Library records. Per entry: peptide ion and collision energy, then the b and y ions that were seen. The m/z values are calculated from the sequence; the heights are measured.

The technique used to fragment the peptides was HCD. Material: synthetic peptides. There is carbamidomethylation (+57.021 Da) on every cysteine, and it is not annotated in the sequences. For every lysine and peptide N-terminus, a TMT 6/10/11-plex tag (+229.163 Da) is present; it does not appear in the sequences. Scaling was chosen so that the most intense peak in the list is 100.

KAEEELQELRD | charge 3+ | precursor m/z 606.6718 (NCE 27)
(403.230, 75) y3+
(523.300, 25) b5++
(579.842, 25) b6++
(643.871, 50) b7++
(708.393, 100) b8++

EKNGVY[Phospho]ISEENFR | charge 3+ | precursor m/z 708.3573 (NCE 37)
(175.119, 100) y1+
(322.187, 11) y2+
(358.739, 19) b2++
(359.213, 33) b1+
(415.760, 58) b3++
(436.230, 42) y3+
(444.271, 71) b4++
(493.805, 95) b5++
(565.273, 49) y4+
(615.320, 70) b6++
(671.862, 28) b7++
(694.315, 14) y5+
(715.378, 11) b8++
(779.900, 29) b9++
(781.348, 39) y6+
(844.421, 33) b10++
(882.930, 11) y12++
(894.432, 38) y7+
(901.442, 16) b11++
(974.977, 56) b12++
(1137.461, 32) y8+
(1293.551, 15) y10+
(1407.594, 10) y11+

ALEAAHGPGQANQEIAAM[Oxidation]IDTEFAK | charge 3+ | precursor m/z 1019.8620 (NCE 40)
(301.207, 25) b1+
(376.276, 39) y1+
(411.737, 14) b6++
(414.291, 18) b2+
(440.248, 22) b7++
(447.313, 30) y2+
(488.774, 2) b8++
(517.285, 11) b9++
(543.334, 56) b3+
(581.314, 22) b10++
(594.381, 28) y3+
(614.371, 76) b4+
(616.833, 14) b11++
(673.854, 17) b12++
(685.408, 100) b5+
(723.424, 13) y4+
(737.884, 13) b13++
(802.405, 13) b14++
(822.467, 38) b6+
(824.472, 25) y5+
(858.947, 3) b15++
(879.489, 26) b7+
(894.466, 3) b16++
(939.498, 14) y6+
(1033.563, 2) b9+
(1052.583, 8) y7+
(1161.621, 5) b10+

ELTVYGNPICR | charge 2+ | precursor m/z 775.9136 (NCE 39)
(175.119, 47) y1+
(335.150, 18) y2+
(359.213, 100) b1+
(448.234, 2) y3+
(472.297, 41) b2+
(545.286, 28) y4+
(573.345, 61) b3+
(659.329, 4) y5+
(672.413, 50) b4+
(716.351, 18) y6+
(835.476, 17) b5+
(879.414, 23) y7+
(892.498, 23) b6+
(1006.541, 38) b7+
(1079.530, 19) y9+
(1192.614, 22) y10+
(1216.677, 1) b9+

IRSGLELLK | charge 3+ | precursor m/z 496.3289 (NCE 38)
(245.184, 4) y2++
(250.181, 12) b2++
(293.697, 2) b3++
(301.726, 1) y3++
(322.208, 8) b4++
(343.254, 5) b1+
(376.276, 100) y1+
(378.750, 7) b5++
(443.271, 75) b6++
(489.360, 100) y2+
(499.813, 33) b7++
(556.355, 21) b8++
(572.866, 2) y8++
(602.444, 47) y3+
(643.409, 2) b4+
(731.486, 15) y4+
(756.493, 4) b5+
(844.570, 2) y5+
(885.536, 18) b6+
(901.592, 3) y6+
(988.624, 3) y7+
(998.620, 9) b7+
(1111.704, 6) b8+

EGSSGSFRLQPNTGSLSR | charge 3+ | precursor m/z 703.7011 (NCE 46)
(175.119, 100) y1+
(262.151, 19) y2+
(359.213, 36) b1+
(375.235, 10) y3+
(416.234, 19) b2+
(462.267, 7) y4+
(503.266, 25) b3+
(519.289, 35) y5+
(575.806, 9) b9++
(590.298, 23) b4+
(620.336, 21) y6+
(639.836, 33) b10++
(647.320, 42) b5+
(688.362, 6) b11++
(734.352, 62) b6+
(745.383, 11) b12++
(824.418, 7) b14++
(831.432, 70) y8+
(867.934, 4) b15++
(875.945, 4) y17++
(881.420, 15) b7+
(959.490, 16) y9+
(1072.575, 13) y10+

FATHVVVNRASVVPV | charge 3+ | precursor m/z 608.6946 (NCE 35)
(215.139, 100) y2+
(314.207, 2) y3+
(343.695, 23) b4++
(377.239, 4) b1+
(393.229, 8) b5++
(442.763, 3) b6++
(448.276, 6) b2+
(549.323, 16) b3+
(627.369, 5) b9++
(662.888, 2) b10++
(686.382, 9) b4+
(706.404, 33) b11++
(727.446, 3) y7+
(755.938, 55) b12++
(785.451, 3) b5+
(805.472, 26) b13++
(841.489, 2) y8+
(884.519, 1) b6+
(940.557, 5) y9+
(1039.626, 7) y10+
(1138.694, 2) y11+

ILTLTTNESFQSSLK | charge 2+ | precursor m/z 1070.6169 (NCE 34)
(343.254, 100) b1+
(376.276, 80) y1+
(456.338, 73) b2+
(489.360, 29) y2+
(557.386, 74) b3+
(576.392, 31) y3+
(663.424, 41) y4+
(670.470, 46) b4+
(771.518, 30) b5+
(791.482, 19) y5+
(872.565, 10) b6+
(938.551, 14) y6+
(986.608, 11) b7+
(1025.583, 25) y7+
(1115.651, 14) b8+
(1154.625, 10) y8+
(1202.683, 9) b9+
(1268.668, 13) y9+
(1349.751, 3) b10+
(1369.716, 13) y10+
(1470.764, 16) y11+
(1477.810, 4) b11+
(1583.848, 7) y12+
(1684.896, 7) y13+
(1797.980, 4) y14+

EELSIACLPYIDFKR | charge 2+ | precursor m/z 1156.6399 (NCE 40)
(175.119, 35) y1+
(359.213, 50) b1+
(488.255, 96) b2+
(601.339, 54) b3+
(679.445, 100) y3+
(688.371, 89) b4+
(801.456, 29) b5+
(872.493, 38) b6+
(1032.523, 34) b7+
(1145.607, 10) b8+
(1167.672, 42) y7+
(1280.756, 9) y8+
(1511.824, 20) y10+